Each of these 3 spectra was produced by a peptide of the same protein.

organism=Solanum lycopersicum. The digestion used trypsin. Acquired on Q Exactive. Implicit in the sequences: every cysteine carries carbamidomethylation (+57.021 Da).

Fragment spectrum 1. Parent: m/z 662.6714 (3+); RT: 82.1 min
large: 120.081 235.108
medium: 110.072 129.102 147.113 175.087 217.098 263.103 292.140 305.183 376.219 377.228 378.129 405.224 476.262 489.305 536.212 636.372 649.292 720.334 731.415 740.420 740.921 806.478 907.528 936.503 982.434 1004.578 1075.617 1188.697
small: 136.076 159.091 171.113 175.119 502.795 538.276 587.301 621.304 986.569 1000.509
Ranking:
- DFDEPGHLAPTGLFLAGTK (very strong, 99%)
Interpreted peaks: 235.108 [a2], 120.081 [immonium F], 1004.578 [y10], 1075.617 [y11], 263.103 [b2], 476.262 [internal PGHLA], 292.140 [internal PGH], 806.478 [y8], 636.372 [y6], 376.219 [y4], 110.072 [immonium H], 378.129 [b3], 740.921 [y15++ iso1], 907.528 [y9], 405.224 [internal PGHL], 489.305 [y5], 1188.697 [y12], 305.183 [y3], 740.420 [y15++], 129.102 [y1-H2O], 982.434 [b9], 147.113 [y1], 731.415 [y15-H2O++], 986.569 [y10-H2O], 502.795 [y10++], 171.113 [internal GL]

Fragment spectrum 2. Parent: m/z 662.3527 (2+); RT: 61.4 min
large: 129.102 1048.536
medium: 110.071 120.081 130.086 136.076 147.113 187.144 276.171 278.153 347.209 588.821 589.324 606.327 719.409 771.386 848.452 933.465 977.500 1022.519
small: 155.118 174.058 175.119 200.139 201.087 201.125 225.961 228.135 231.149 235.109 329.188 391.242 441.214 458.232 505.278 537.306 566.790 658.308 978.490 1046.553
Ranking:
- FKAEEITNIMK (very strong, 99%)
Interpreted peaks: 129.102 [y1-H2O], 1048.536 [y9], 120.081 [immonium F], 147.113 [y1], 278.153 [y2], 977.500 [y8], 276.171 [b2], 130.086 [y1-NH3], 848.452 [y7], 606.327 [y5], 933.465 [b8], 719.409 [y6], 589.324 [y10++ iso1], 588.821 [y10++], 347.209 [b3], 228.135 [internal NI], 201.087 [internal AE], 458.232 [b4-H2O], 505.278 [y4], 1046.553 [b9], 200.139 [internal KA], 391.242 [y3]

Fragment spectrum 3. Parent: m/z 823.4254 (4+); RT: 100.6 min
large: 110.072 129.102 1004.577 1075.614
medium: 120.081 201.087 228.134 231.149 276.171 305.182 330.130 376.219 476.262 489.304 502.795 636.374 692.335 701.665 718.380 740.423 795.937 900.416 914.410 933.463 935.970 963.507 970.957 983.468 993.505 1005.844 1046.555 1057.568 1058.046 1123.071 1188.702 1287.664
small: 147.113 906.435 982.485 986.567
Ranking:
- FKAEEITNIMKDFDEPGHLAPTGLFLAGTK (very strong, 99%)
Interpreted peaks: 129.102 [y1-H2O], 1004.577 [y10], 1075.614 [y11], 110.072 [immonium H], 276.171 [b2], 120.081 [immonium F], 1188.702 [y12], 983.468 [b17++], 701.665 [b18+++], 1005.844 [y28+++], 330.130 [internal AEE], 376.219 [y4], 1046.555 [b9], 502.795 [y10++], 1123.071 [y21++], 740.423 [y15++], 305.182 [y3], 228.134 [internal NI], 476.262 [internal PGHLA], 933.463 [b8], 489.304 [y5], 993.505 [y19++], 1287.664 [b11-H2O], 201.087 [internal AE], 718.380 [b6], 795.937 [y16-H2O++], 636.374 [y6], 147.113 [y1], 986.567 [y10-H2O], 906.435 [b15++]

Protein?
Profilin-1 (PRO1, Q41344).

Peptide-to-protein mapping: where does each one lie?
FKAEEITNIMK (44-54), FKAEEITNIMKDFDEPGHLAPTGLFLAGTK (44-73), DFDEPGHLAPTGLFLAGTK (55-73).

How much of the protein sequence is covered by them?
The sequence coverage is 30 of 133 residues, equal to 23%.